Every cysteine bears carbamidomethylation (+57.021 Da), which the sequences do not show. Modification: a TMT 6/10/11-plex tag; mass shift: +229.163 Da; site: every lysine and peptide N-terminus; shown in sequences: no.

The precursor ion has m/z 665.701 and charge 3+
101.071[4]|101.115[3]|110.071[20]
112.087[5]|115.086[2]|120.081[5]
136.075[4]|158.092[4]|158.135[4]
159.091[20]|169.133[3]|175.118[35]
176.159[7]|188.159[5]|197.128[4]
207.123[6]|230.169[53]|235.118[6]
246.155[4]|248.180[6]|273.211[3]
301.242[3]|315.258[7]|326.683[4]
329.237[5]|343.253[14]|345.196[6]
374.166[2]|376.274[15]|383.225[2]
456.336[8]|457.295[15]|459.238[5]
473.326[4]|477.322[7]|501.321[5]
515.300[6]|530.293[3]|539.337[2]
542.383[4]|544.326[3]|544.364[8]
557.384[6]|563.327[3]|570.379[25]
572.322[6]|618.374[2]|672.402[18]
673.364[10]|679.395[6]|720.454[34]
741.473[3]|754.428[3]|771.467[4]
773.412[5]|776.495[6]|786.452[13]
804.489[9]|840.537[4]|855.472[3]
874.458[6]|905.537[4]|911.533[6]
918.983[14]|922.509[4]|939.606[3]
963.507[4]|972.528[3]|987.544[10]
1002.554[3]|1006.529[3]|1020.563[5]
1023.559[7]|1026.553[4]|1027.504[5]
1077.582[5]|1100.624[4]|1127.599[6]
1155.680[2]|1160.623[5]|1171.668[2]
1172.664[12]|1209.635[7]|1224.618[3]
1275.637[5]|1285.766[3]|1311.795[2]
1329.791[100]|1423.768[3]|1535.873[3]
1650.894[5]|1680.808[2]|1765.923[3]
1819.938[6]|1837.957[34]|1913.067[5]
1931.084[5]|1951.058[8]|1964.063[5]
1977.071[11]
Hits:
#1 VQIPHTDGM[Oxidation]VPVISTR | 99%
Modified residues: oxidation on M9
Matched intensity: 31%
Backbone bonds with an ion: 10 of 15
Taxon: Nematostella vectensis
Observed mass: 1994.081 Da
Residues whose order the peaks leave open: P4-H5, P11-T15
Fragment annotation: 175.118 y1+; 672.402 y6+; 771.467 y7+; 329.237 b1+; 457.295 b2+; 570.379 b3+; 804.489 b5+; 905.537 b6+; 1020.563 b7+; 1077.582 b8+; 1224.618 b9+; 158.092 y1-NH3+; 911.533 y9-CH4SO+; 1026.553 y10-CH4SO+; 1127.599 y11-CH4SO+; 1002.554 b7-H2O+; 530.293 b8-H2O++; 1160.623 b9-CH4SO+; 301.242 a1+; 542.383 a3+; 776.495 a5+; 101.071 Imm-Q; 110.071 Imm-H; 112.087 Imm-R-NH3; 230.169 whole tag

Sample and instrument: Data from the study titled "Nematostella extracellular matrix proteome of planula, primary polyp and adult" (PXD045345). The sample is from Nematostella vectensis. Conditions of this sample: material: decellularized mesoglea (extracellular matrix). The proteins underwent trypsin digestion. Mass spectrometer used: Q Exactive.